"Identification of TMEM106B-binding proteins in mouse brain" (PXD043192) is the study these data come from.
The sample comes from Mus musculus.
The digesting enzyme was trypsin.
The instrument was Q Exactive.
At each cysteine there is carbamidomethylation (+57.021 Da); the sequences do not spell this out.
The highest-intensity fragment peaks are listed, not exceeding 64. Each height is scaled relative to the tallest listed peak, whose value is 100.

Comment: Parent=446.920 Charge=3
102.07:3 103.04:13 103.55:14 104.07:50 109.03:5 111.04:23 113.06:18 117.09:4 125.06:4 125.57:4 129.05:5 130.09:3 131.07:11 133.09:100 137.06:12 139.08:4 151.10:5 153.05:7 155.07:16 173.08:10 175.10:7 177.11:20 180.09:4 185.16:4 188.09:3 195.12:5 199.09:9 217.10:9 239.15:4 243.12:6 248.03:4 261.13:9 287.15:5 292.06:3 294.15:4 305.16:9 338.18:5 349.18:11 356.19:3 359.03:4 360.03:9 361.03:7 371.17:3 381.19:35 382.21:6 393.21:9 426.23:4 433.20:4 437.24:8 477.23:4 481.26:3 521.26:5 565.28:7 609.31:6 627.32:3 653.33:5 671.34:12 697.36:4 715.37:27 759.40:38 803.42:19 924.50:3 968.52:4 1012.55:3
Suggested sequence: VHARITDSPSVR as its M+1 isotope
Est. probability: 30%
Peaks accounted for:
381.19	y7++
1012.55	y9-H2O